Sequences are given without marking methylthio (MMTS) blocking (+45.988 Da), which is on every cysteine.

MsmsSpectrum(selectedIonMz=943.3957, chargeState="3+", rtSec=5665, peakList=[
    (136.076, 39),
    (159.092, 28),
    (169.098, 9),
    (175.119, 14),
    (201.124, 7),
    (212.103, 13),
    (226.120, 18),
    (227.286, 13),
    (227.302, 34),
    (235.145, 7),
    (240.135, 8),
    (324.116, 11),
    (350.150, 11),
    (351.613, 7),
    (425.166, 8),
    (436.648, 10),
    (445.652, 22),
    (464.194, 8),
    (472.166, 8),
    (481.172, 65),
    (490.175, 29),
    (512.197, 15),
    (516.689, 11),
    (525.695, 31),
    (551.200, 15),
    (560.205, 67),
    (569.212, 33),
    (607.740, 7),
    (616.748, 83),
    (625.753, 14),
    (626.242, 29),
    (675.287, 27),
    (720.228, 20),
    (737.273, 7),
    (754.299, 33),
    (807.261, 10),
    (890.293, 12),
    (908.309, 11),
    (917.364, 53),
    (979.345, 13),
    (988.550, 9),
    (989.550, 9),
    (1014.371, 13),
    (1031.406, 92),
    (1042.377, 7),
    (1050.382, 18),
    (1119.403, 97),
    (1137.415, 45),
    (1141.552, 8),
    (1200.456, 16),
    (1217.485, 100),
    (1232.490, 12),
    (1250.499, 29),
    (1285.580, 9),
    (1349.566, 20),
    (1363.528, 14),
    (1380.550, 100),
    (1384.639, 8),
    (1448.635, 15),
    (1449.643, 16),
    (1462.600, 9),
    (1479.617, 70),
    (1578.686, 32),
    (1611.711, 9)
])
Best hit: HCGM(ox)GTASTAASIVVYWNYQNSTCR
Est. probability: 75%
Could also be: H(ox)CGMGTASTAASIVVYWNYQNSTCR (25%)
The doubt is over which residue is modified.
Protein match: Protease 1 (P15636)
Organism: Achromobacter lyticus
Peak annotations (top candidate): immonium Y (136.076); immonium W (159.092); y1 (175.119); internal SI (201.124); y2 (324.116); internal YW (350.150); b7-H2O^2 (351.613); y3 (425.166); b9-H2O^2 (445.652); internal YWN (464.194); b10-H2O^2 (481.172); b10^2 (490.175); y4 (512.197); b11-H2O^2 (516.689); b11^2 (525.695); b12-H2O^2 (560.205); b12^2 (569.212); b13-H2O^2 (616.748); b13^2 (625.753); y5 (626.242); b14^2 (675.287); b7 (720.228); y6-NH3 (737.273); y6 (754.299); b8 (807.261); b9-H2O (890.293); b9 (908.309); y7 (917.364); b10 (979.345); y8-NH3 (1014.371); y8 (1031.406); b11 (1050.382); b12-H2O (1119.403); b12 (1137.415); y9-NH3 (1200.456); y9 (1217.485); b13-H2O (1232.490); b13 (1250.499); b14 (1349.566); y10-NH3 (1363.528); y10 (1380.550); b15-CH4SO (1384.639); b15 (1448.635); b15 iso1 (1449.643); y11-NH3 (1462.600); y11 (1479.617); y12 (1578.686); b16 (1611.711)

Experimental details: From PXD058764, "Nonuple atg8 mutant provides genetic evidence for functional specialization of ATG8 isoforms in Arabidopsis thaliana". Sample origin: Arabidopsis thaliana. Experimental condition: strain: Col-0; material: seedlings, 7-day-old; extract: streptavidin pull-down of biotinylated proteins, on-bead trypsin digest. Proteins were proteolysed with trypsin. Mass spectrometer Orbitrap Exploris 480, fragmentation HCD.